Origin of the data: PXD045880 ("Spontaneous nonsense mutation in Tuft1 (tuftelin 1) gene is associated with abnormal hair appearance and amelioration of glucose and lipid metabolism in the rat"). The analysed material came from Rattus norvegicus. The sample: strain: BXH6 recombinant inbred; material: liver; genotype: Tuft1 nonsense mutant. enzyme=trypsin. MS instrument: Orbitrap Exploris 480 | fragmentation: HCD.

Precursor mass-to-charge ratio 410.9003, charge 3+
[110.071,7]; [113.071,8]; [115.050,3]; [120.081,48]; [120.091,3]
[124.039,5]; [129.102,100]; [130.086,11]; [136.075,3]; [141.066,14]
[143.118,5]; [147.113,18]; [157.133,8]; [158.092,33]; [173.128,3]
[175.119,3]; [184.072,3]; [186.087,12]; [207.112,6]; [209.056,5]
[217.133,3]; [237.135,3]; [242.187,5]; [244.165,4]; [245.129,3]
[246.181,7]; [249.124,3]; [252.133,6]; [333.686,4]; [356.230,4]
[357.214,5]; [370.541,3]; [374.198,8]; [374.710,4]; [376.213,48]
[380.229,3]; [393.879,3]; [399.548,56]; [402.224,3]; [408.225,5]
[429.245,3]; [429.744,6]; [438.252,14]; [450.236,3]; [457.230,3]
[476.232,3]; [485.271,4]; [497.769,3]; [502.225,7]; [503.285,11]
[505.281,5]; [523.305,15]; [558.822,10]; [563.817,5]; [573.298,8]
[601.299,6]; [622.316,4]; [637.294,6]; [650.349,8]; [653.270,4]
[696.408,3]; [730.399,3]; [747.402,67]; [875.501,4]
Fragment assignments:
ion	m/z
y1 +K	147.113
y2 +V	246.181
y4 +EQ	503.285
y5 +F	650.349
y6 +P	747.402
y7 +K	875.501
y7^2	438.252
y9^2 +GL	523.305
y10^2 +A	558.822
b2 +NA	186.087
y1-H2O	129.102
y1-NH3	130.086
y3-H2O	356.230
y3-NH3	357.214
y4-H2O	485.271
y7-H2O^2	429.245
a2	158.092
internal-PF-CO	217.133
internal-LK	242.187
internal-PF	245.129
internal-PFEQ	502.225
internal-PFEQV	601.299
imm. F	120.081
Assignment: NAGLKPFEQVK
Reliability: near certain, 99%
Also possible: n/a
PTMs: none; Chemical formula: C56H91N15O16; Monoisotopic mass: 1229.6768 Da; Mass error: +1.8 ppm; Matched intensity: 58%; Cleavages seen: 8 of 10; Observed mass: 1229.679 Da; Order not fixed by the main ion series: G3-L4, E8-Q9